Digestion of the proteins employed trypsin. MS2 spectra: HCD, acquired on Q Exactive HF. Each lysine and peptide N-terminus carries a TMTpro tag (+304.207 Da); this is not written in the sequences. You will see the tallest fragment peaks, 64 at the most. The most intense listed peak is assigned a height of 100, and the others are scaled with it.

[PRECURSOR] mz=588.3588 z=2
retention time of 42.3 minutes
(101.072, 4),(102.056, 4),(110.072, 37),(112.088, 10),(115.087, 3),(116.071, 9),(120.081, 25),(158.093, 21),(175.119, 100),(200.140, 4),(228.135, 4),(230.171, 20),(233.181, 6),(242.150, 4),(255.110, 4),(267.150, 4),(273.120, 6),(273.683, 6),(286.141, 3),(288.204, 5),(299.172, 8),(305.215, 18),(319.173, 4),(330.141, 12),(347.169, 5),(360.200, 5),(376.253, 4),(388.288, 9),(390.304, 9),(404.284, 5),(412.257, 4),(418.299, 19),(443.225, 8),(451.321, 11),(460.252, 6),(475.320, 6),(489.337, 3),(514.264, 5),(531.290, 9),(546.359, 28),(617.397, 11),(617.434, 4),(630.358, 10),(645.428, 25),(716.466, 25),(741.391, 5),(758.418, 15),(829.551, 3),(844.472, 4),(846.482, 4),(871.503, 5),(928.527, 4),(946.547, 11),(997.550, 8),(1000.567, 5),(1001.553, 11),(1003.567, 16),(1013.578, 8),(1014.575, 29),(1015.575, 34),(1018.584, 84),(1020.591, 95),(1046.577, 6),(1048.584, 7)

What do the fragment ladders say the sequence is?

Precursor at m/z 588.3588 and 2+, hence neutral mass 1174.703 Da.

y series | from C-terminus | start H2O + H+ (19.018):
y1 175.119: +156.101 = R
y3 347.169: +172.050 = a gap that may be D + G (this step gives no order)
y4 460.252: +113.083 = L/I
y5 531.290: +71.038 = A
y6 630.358: +99.068 = V
y7 758.418: +128.060 = Q
Spacing between the final y ion and MH+: 417.29 = L/I with the terminal +304.21

The b-ion series, read from the N-terminus, with a start of 1.007 (one proton):
b1 418.299: +417.292 = L/I with the terminal +304.21
b2 546.359: +128.060 = Q
b3 645.428: +99.069 = V
b4 716.466: +71.038 = A
b5 829.551: +113.085 = L/I
Last b -> MH+ - H2O (whole peptide): 328.15 = a gap that this step does not resolve

Combined: LQVAL[172.050]R. These steps give only the mass of each gap. L = Leu or Ile.

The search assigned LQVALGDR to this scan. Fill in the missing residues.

Gap 172.050 -> GD (172.048)
Whole peptide: calculated 1174.699 Da, measured 1174.703.

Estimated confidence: almost certain, 99%
Explained peaks:
- 101.072: immonium Q
- 112.088: immonium R-NH3
- 158.093: y1-NH3
- 175.119: y1
- 242.150: int(ALG)
- 273.120: y2-NH3
- 286.141: int(LGD)
- 299.172: int(QVA)
- 305.215: intact tag
- 330.141: y3-NH3
- 347.169: y3
- 390.304: a1
- 412.257: int(QVAL)
- 418.299: b1
- 443.225: y4-NH3
- 460.252: y4
- 514.264: y5-NH3
- 531.290: y5
- 546.359: b2
- 617.434: a3
- 630.358: y6
- 645.428: b3
- 716.466: b4
- 741.391: y7-NH3
- 758.418: y7
- 829.551: b5